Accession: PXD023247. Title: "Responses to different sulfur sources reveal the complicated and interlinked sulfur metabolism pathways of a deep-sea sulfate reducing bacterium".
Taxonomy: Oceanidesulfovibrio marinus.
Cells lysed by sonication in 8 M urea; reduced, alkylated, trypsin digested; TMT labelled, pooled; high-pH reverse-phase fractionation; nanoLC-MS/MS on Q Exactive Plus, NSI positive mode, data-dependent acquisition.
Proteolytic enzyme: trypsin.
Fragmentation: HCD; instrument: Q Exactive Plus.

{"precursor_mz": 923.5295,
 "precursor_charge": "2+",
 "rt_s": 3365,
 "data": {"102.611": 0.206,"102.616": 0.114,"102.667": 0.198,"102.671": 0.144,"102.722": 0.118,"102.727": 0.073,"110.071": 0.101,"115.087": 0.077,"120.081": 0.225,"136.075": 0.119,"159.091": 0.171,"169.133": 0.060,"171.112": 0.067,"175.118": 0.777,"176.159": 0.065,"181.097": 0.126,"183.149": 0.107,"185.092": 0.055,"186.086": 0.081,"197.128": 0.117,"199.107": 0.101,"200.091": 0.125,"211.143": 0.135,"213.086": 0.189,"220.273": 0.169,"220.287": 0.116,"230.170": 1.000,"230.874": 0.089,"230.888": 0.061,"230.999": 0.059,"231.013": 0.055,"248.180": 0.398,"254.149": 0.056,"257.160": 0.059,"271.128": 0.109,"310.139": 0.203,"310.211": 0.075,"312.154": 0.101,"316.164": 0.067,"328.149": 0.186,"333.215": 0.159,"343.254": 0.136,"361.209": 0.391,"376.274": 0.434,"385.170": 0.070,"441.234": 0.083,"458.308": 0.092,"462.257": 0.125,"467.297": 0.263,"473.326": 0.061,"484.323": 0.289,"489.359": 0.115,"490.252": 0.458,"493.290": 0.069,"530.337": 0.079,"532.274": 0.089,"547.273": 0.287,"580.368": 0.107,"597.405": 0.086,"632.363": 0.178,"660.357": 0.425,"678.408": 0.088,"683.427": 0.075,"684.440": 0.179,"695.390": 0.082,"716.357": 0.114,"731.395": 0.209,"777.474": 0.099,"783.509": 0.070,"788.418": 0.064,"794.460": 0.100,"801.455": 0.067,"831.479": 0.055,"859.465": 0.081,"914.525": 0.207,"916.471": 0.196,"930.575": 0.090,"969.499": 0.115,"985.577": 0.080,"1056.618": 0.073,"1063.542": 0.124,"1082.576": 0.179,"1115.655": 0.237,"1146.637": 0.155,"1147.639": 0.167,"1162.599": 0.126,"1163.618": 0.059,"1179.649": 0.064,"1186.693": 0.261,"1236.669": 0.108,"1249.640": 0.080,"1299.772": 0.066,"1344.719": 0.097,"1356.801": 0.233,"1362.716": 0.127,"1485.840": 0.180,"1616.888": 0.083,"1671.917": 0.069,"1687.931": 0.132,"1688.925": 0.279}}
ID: [TMT6plex]-MEGIAGQFVSLPLVR
Confidence in the match: confident
Modified residues: a TMT 6/10/11-plex tag on the N-terminus | Chemical formula: C81[13C]4H141N20[15N]O22S | Monoisotopic mass: 1845.0385 Da | Precursor error: +3.2 ppm | Share of listed intensity explained: 51% | Backbone bonds with an ion: 12 of 14 | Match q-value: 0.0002 | Order not fixed by the main ion series: P12-V14
Ions assigned: cleaved tag = 230.170, y(1)+ = 175.118, b(2)+ = 490.252, b(4)+ = 660.357, b(1)+ = 361.209, y(4)+ = 484.323, b(3)+ = 547.273, y(4)-NH3+ = 467.297, y(11)+ = 1186.693, y(10)+ = 1115.655, y(13)+ = 1356.801, immonium F = 120.081, b(5)+ = 731.395, precursor-H2O++ = 914.525, b(7)+ = 916.471, y(14)+ = 1485.840, y(6)+ = 684.440, a(4)+ = 632.363, a(1)+ = 333.215, internal-LP = 211.143, b(11)+ = 1362.716, b(9)+ = 1162.599, a(2)+ = 462.257, b(8)+ = 1063.542, internal-LP-CO = 183.149, b(11)-H2O+ = 1344.719, y(8)+ = 930.575, y(5)+ = 597.405, internal-GQ = 186.086, b(10)+ = 1249.640, internal-PLV = 310.211, y(7)+ = 783.509, b(14)+ = 1671.917, internal-GI = 171.112, y(12)+ = 1299.772, b(6)+ = 788.418, y(2)-NH3+ = 257.160